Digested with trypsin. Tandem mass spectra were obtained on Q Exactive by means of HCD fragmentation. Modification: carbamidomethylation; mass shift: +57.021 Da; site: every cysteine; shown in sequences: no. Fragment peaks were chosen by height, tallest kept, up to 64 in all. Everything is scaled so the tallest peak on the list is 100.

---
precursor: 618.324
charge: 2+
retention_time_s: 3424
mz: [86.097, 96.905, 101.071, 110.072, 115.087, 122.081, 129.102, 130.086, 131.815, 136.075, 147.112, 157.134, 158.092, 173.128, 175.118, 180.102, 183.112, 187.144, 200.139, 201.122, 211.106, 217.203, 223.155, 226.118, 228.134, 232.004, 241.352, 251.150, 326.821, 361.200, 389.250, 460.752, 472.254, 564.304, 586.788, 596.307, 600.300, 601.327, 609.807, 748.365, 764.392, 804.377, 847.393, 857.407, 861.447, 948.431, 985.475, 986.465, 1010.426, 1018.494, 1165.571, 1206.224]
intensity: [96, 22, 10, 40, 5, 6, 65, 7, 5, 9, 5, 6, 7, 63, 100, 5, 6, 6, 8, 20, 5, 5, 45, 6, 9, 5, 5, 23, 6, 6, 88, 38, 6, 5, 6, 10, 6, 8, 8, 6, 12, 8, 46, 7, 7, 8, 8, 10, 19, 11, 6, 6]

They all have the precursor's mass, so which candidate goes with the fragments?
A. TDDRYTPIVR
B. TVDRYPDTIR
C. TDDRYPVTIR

Choice B, TVDRYPDTIR.

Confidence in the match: 99%
Annotated peaks:
mz,ion
175.12,y1
86.10,imm(L/I)
389.25,y3
173.13,a2
847.39,b7
460.75,y7(2+)
201.12,b2
764.39,y6
1018.49,y8-NH3
136.08,imm(Y)
609.81,p-NH3(2+)
948.43,b8
601.33,y5
158.09,y1-NH3
183.11,b2-H2O
472.25,b4